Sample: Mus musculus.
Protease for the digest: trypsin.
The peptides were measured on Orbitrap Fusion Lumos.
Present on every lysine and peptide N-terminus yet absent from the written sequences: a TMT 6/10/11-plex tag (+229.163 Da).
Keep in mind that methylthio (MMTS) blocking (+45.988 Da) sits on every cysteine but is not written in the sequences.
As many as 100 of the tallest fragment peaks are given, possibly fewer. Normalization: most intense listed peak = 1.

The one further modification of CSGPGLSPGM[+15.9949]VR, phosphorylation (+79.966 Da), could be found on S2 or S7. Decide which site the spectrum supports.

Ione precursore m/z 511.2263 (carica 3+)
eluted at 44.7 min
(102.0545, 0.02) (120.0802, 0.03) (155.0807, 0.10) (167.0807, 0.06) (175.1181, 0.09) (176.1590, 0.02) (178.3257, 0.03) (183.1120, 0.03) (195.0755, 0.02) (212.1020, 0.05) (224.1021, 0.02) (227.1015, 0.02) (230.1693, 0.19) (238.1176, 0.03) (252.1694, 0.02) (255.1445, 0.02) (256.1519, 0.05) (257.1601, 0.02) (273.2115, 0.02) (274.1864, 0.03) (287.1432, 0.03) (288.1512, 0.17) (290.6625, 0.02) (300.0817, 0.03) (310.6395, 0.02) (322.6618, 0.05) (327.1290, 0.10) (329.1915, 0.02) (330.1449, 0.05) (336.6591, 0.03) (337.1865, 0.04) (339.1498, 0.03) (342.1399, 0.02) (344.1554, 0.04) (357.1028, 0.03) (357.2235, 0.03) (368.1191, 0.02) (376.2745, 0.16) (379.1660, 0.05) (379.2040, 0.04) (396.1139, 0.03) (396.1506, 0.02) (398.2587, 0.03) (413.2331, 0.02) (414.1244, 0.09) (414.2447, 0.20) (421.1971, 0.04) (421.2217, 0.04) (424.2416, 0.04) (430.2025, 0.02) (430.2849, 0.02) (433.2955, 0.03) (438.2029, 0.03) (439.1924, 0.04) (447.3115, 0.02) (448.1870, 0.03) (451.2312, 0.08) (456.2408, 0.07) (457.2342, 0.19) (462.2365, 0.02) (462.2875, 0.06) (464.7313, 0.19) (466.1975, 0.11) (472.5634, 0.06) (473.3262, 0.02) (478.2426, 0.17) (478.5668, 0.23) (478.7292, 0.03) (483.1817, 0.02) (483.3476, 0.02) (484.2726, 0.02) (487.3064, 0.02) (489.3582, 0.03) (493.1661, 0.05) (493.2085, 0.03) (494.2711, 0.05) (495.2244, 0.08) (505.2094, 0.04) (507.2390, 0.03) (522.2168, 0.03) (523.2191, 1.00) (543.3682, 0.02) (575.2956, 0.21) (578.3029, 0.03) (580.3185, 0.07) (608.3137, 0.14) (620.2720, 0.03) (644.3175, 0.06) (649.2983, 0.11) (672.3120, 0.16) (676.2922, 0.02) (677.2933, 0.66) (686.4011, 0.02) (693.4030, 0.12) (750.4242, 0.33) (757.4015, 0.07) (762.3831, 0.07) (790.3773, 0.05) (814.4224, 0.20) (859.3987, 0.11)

The site is S7, and the peptide is written CSGPGLS[+79.9663]PGM[+15.9949]VR. The modification must be on S7, not on S2, to fit b_2 at 466.1975, b_3 at 523.2191 and b_5 at 677.2933.

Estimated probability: 99%
Explained peaks: 175.12: y_1, 274.19: y_2, 421.22: y_3, 478.24: y_4, 575.30: y_5, 288.15: y_5²⁺, 379.17: b_1, 466.20: b_2, 523.22: b_3, 620.27: b_4, 677.29: b_5, 790.38: b_6, 257.16: y_2-NH3, 357.22: y_3-CH4SO, 414.24: y_4-CH4SO, 256.15: y_5-CH4SO²⁺, 644.32: y_6-H3PO4, 322.66: y_6-H3PO4²⁺, 757.40: y_7-H3PO4, 379.20: y_7-H3PO4²⁺, 814.42: y_8-H3PO4, 456.24: y_9-H3PO4²⁺, 448.19: b_2-H2O, 505.21: b_3-H2O, 859.40: b_7-H3PO4, 438.20: a_2, 495.22: a_3, 649.30: a_5, 762.38: a_6, 478.57: p-H3PO4³⁺, 155.08: internal GP, 212.10: internal GPG, 230.17: whole tag